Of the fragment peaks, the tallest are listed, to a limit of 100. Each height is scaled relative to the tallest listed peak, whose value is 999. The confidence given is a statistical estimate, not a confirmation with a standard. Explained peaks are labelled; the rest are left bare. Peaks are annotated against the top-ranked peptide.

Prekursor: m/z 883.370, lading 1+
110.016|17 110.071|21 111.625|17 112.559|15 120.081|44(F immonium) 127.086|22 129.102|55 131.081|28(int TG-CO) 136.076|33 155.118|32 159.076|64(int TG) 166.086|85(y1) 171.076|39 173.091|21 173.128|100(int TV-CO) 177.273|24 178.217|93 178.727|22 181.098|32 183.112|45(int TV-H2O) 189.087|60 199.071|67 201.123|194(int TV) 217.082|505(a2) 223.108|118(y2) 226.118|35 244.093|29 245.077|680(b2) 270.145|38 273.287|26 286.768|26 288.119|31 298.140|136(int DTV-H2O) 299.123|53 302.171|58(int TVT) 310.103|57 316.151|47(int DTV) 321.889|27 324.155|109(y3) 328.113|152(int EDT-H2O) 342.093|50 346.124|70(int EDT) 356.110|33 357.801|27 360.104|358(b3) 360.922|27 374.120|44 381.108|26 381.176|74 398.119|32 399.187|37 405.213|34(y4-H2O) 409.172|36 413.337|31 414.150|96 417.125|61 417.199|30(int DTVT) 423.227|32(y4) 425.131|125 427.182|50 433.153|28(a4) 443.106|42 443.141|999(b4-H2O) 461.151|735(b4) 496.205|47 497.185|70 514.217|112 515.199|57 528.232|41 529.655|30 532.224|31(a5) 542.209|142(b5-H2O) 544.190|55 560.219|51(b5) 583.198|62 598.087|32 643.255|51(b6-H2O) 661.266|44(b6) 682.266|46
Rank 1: DEDTVTGF
Assignment confidence: 99%
Formula: C37H54N8O17
Share of listed intensity explained: 69%
Bond coverage: 6 of 7
Organism: Homo sapiens
Measured neutral mass: 882.363 Da

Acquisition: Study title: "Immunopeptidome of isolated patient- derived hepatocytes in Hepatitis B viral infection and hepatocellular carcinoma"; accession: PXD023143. Sample from Homo sapiens. Sample conditions: extract: HLA-I bound peptides (immunoprecipitation). Prep note: protease digestion skipped. How were the spectra acquired? On Orbitrap Fusion Lumos, using HCD.